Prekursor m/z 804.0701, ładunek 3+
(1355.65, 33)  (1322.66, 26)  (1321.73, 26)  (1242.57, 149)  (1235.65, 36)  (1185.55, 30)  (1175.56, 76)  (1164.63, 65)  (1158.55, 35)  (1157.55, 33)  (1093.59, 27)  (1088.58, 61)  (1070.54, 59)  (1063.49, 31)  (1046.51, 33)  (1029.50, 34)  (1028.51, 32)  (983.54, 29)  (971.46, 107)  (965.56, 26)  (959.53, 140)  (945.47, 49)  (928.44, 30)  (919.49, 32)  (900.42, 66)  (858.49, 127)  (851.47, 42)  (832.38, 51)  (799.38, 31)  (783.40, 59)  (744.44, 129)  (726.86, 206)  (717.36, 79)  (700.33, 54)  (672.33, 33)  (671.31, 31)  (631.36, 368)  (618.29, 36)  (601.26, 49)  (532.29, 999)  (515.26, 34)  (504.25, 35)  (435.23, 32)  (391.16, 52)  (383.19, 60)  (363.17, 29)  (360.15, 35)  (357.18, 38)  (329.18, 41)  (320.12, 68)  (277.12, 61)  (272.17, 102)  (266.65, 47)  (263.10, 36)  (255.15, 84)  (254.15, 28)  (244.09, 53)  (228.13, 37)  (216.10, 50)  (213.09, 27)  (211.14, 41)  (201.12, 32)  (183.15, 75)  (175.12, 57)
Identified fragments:
175.12  y1
272.17  y2
435.23  y3
532.29  y4
266.65  y4^2
631.36  y5
744.44  y6
858.49  y7
959.53  y8
1088.58  y9
1235.65  y10
263.10  b2
320.12  b3
391.16  b4
504.25  b5
618.29  b6
717.36  b7
832.38  b8
945.47  b9
1046.51  b10
1175.56  b11
255.15  y2-17
515.26  y4-17
601.26  b6-17
700.33  b7-17
928.44  b9-17
1028.51  b10-18
1157.55  b11-18
363.17  a4
216.10  internal-TN
228.13  internal-LN
244.09  internal-DGA
277.12  internal-EF
329.18  internal-TNL
357.18  internal-DGAL
1029.50  b10-18 iso1
1158.55  b11-18 iso1
Best match: FDGALNVDLTEFQ[Deamidated]TNLVPYPR
Estimated confidence: almost certain, 99%
Molecular formula: C110H164N26O35
Calculated monoisotopic mass: 2409.1852 Da
Error: +1.3 ppm
Matched intensity: 70%
Observed mass: 2409.188 Da

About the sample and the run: Species sampled: Homo sapiens. Recorded for this sample: strain: NB4; material: cells; medium: RPMI-1640; method: label-free nanoLC-MS/MS, Q Exactive, Top10 HCD. The peptides come from proteins digested with trypsin. How were the ions fragmented? By HCD.